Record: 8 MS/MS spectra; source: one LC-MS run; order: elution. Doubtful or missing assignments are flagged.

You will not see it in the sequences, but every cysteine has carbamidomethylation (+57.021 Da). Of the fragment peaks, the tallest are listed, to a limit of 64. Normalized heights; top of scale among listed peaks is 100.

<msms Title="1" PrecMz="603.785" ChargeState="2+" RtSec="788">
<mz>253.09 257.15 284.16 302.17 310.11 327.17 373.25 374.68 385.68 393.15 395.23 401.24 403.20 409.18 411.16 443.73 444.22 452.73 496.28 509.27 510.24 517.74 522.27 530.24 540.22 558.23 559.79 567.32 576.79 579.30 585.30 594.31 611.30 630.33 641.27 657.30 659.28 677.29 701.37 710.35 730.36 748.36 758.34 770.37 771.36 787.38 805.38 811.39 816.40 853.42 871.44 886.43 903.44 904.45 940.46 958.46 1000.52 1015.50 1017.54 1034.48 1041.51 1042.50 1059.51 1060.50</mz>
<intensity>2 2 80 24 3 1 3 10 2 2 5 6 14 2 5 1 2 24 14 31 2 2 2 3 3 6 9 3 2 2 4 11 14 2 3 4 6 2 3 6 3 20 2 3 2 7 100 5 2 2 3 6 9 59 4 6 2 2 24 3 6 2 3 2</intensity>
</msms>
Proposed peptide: TAMSDATK(+226.08)R
Confidence in the match: 0.40
Fragment annotation: y7++ at 517.74; y3 at 630.33; y4 at 701.37; y5 at 816.40; y6 at 903.44; y7 at 1034.48

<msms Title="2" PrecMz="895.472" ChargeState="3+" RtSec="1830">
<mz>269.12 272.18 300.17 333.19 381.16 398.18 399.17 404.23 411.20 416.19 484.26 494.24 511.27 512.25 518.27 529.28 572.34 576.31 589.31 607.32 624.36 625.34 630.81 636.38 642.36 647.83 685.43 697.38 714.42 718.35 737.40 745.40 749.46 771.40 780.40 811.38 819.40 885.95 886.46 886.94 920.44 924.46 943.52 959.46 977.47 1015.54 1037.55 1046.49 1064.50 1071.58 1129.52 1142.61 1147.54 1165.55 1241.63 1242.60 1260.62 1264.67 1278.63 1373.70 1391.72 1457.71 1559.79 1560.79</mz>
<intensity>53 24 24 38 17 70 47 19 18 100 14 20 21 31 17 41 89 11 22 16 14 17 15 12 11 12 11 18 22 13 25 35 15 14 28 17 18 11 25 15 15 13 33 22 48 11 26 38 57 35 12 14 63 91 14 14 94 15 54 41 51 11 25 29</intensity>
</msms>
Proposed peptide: no peptide assigned

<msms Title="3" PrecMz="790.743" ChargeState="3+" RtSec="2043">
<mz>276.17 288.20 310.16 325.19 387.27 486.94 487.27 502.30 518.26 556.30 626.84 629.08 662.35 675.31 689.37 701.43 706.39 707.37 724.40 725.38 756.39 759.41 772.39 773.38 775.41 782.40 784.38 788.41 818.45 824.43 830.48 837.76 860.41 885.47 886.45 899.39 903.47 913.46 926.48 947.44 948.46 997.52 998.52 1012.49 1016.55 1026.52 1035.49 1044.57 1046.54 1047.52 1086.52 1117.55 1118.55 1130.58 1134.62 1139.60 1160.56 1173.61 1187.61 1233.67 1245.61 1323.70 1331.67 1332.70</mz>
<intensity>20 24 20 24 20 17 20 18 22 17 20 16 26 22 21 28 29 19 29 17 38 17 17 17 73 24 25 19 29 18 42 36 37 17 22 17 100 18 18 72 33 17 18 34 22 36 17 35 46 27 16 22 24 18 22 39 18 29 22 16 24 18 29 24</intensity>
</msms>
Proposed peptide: YGVPTPK(+226.08)GILAVSANDAEAAAK isolated at M+1
Confidence in the match: 0.40
Fragment annotation: b5 at 518.26; b10++ at 626.84; b11++ at 662.35; b14-NH3++ at 782.40; y9 at 860.41; y17++ at 926.48; y10 at 947.44; y19-H2O++ at 1016.55; b8 at 1026.52; y12 at 1117.55; y12 iso1 at 1118.55; b9 at 1139.60; b11 at 1323.70

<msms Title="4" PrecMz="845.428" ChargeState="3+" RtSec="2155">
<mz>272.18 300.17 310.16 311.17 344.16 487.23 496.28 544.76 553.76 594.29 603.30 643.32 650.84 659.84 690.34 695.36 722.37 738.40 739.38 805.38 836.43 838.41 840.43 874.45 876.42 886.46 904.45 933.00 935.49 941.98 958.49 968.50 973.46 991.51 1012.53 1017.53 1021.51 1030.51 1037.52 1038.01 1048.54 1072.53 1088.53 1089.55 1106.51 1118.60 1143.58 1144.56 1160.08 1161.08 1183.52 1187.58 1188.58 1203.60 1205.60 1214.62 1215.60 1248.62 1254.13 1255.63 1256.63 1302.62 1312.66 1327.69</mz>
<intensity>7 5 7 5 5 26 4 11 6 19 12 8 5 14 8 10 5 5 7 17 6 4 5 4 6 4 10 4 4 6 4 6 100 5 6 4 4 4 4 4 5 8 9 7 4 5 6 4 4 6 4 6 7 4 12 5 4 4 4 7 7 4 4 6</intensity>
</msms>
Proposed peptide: SFTDVTK(+226.08)TVLAAVPADADDITR isolated at M+2
Confidence in the match: 0.40
Fragment annotation: y5++ at 310.16; y9++ at 487.23; b8-H2O++ at 544.76; b8++ at 553.76; b9-H2O++ at 594.29; b9++ at 603.30; b10-H2O++ at 650.84; b10++ at 659.84; y6 at 690.34; b11++ at 695.36; b12-NH3++ at 722.37; y7 at 805.38; y8 at 876.42; y9 at 973.46; y10 at 1072.53; b8-H2O at 1088.53; b8 at 1106.51; y11 at 1143.58; b9-H2O at 1187.58; b9-NH3 at 1188.58; b9 at 1205.60; y12 at 1214.62; y13 at 1327.69

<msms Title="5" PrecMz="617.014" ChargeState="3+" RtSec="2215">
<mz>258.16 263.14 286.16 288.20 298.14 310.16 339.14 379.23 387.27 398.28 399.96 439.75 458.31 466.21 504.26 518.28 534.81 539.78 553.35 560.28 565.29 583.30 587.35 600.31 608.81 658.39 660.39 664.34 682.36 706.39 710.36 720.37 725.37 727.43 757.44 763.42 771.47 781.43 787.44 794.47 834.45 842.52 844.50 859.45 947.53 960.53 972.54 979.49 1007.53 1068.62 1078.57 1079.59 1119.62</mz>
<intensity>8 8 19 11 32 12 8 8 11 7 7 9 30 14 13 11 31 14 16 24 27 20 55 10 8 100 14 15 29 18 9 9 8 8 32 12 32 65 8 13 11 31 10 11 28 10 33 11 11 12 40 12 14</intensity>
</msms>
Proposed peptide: EK(+226.08)VVVPEALAEAVIR
Confidence in the match: 0.45
Fragment annotation: y2 at 288.20; PEA internal at 298.14; y3 at 387.27; b6++ at 439.75; y4 at 458.31; b2-H2O at 466.21; b7++ at 504.26; y10++ at 534.81; b8++ at 539.78; b3-H2O at 565.29; b3 at 583.30; y5 at 587.35; y6 at 658.39; b4-H2O at 664.34; b4 at 682.36; b5-H2O at 763.42; y7 at 771.47; b5 at 781.43; y8 at 842.52; b7 at 1007.53; y10 at 1068.62; b8 at 1078.57

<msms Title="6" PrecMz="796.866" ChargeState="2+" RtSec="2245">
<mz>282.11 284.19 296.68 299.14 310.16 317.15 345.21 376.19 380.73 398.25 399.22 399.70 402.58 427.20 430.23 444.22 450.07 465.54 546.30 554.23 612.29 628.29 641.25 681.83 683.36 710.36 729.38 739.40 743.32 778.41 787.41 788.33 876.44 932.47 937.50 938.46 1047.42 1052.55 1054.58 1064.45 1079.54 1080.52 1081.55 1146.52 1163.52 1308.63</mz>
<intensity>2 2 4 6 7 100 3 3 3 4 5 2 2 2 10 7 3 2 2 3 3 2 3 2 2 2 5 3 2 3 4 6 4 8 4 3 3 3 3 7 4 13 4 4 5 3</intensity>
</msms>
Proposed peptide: FDFTNYFEVIPSN
Confidence in the match: 0.80
Fragment annotation: y3-H2O at 299.14; y3 at 317.15; FEV internal at 376.19; y4 at 430.23; NYFE internal at 554.23; y7-H2O at 787.41; b6 at 788.33; b8-NH3 at 1047.42; b8 at 1064.45; b9 at 1163.52

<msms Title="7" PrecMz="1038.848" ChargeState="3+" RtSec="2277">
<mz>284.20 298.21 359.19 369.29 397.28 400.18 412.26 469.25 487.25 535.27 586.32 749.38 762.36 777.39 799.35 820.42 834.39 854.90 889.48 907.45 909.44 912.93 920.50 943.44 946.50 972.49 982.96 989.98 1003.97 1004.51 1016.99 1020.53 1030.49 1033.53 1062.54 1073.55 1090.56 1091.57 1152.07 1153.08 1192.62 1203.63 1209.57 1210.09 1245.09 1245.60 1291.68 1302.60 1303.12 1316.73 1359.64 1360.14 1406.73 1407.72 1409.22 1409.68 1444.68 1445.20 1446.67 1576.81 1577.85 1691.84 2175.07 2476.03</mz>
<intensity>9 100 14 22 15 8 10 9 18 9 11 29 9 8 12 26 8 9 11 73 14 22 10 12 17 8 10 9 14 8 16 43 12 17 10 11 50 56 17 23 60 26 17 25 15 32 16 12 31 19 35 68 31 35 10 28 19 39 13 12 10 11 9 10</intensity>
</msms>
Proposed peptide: LLAVNDADGTIFNGDGIDVTALSAYVQDPK, carrying a sodium ion in place of a proton (+21.982 Da) at an undetermined site
Confidence in the match: 0.90
Taxon: Myxococcus xanthus
Fragment annotation: LAV internal at 284.20; b3 at 298.21; y3 at 359.19; a4 at 369.29; b4 at 397.28; AVND internal at 400.18; y4 at 487.25; y5 at 586.32; y6 at 749.38; y7 at 820.42; b8 at 834.39; y8 at 907.45; y9 at 1020.53; y10-H2O at 1073.55; y10 at 1091.57; y11 at 1192.62; y23++ at 1209.57; y24++ at 1245.09; y12 at 1291.68; y25++ at 1302.60; y25++ iso1 at 1303.12; y26++ at 1359.64; y26++ iso1 at 1360.14; y28++ at 1444.68; y28++ iso1 at 1445.20; y15 at 1576.81; y16 at 1691.84

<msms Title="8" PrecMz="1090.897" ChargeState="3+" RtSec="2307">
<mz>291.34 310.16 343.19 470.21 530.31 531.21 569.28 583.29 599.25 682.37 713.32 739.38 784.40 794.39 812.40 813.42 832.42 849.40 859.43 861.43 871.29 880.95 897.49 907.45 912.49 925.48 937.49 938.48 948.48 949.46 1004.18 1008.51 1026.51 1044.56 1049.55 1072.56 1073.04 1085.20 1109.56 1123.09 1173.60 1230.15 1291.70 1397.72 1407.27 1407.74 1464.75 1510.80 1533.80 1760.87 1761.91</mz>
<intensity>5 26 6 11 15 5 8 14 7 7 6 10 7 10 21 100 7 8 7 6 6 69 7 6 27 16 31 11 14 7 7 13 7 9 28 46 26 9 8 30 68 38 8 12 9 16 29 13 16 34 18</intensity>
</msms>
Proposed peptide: SGVVDK(+226.08)LTTGNVLPWWEIHVPADQQVR
Confidence in the match: 0.80
Fragment annotation: b4 at 343.19; DK(+226.08) internal at 470.21; y4 at 530.31; DK(+226.08)L internal at 583.29; y12++ at 739.38; b6-H2O at 794.39; b6 at 812.40; y7 at 813.42; y13++ at 832.42; PWWEIH internal at 849.40; y14++ at 880.95; a7 at 897.49; y8 at 912.49; b7 at 925.48; y15++ at 937.49; b8-H2O at 1008.51; y9 at 1049.55; y18++ at 1072.56; b9-H2O at 1109.56; y19++ at 1123.09; y20++ at 1173.60; y21++ at 1230.15; b12 at 1397.72; y23++ at 1464.75; b13 at 1510.80; y14 at 1760.87

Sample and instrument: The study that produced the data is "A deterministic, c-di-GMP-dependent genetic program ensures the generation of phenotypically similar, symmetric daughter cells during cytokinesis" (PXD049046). The sample derives from Myxococcus xanthus. The sample was digested using trypsin. Fragmentation: HCD; instrument: Orbitrap Exploris 480.